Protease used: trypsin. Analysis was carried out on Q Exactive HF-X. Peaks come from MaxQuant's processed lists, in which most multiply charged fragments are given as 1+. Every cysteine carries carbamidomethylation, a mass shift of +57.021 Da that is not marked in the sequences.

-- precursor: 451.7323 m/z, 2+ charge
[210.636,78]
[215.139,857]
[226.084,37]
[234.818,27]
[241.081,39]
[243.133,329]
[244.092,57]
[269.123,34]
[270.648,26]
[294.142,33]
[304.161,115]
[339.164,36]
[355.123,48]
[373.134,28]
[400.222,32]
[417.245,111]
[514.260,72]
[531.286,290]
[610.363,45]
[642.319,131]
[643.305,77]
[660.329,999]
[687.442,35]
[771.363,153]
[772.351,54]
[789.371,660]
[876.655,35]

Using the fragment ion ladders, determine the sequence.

The neutral mass of the precursor (m/z 451.7323, 2+) is 901.450 Da.

From the C-terminus, the y series, with water plus one proton (19.018) as its origin:
y2 304.161: +285.143 = tentatively E + R, or V + W, order unknown
y3 417.245: +113.084 = L/I
y4 531.286: +114.041 = N
y5 660.329: +129.043 = E
y6 789.371: +129.042 = E
Delta mass, final y ion to intact peptide (MH+): 113.09 = L/I

That gives LEENL[gap 285.143]; these steps do not settle the rest. Mass does not tell L from I, so L stands for either.

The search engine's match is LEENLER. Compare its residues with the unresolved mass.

285.143 = ER (calculated 285.144)
Peptide mass: 901.451 Da (calculated).

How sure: near certain, 99%
Peak assignments:
660.329: y5
215.139: a2
789.371: y6
243.133: b2
531.286: y4
771.363: y6-18
642.319: y5-18
304.161: y2
417.245: y3
643.305: y5-17
514.260: y4-17
244.092: EN internal
772.351: y6-17
355.123: EEN-18 internal
226.084: EN-18 internal
400.222: y3-17
373.134: EEN internal